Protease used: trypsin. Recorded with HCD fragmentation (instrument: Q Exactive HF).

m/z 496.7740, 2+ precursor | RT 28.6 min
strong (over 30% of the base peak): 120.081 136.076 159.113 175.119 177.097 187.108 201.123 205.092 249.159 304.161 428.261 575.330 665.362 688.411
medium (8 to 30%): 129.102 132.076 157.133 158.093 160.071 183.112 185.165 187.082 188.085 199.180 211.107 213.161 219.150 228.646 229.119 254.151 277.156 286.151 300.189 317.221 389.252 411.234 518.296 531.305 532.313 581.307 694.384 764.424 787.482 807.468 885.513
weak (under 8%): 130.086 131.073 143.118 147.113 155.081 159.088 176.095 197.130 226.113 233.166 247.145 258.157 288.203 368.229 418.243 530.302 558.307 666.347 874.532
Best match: EVVFETLR
Certainty: 99%
Modified residues: none | Elemental formula: C45H73N11O14 | Theoretical neutral mass: 991.5338 Da | Error: -0.4 ppm | Share of listed intensity explained: 26% | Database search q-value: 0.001 | Measured neutral mass: 991.533 Da
Explained peaks: Imm-F at 120.08 | y(1)-NH3 at 158.09 | y(1) at 175.12 | a(2) at 201.12 | b(2)-H2O at 211.11 | b(2) at 229.12 | y(2) at 288.20 | a(3) at 300.19 | y(3) at 389.25 | y(4) at 518.30 | y(5) at 665.36 | y(6) at 764.42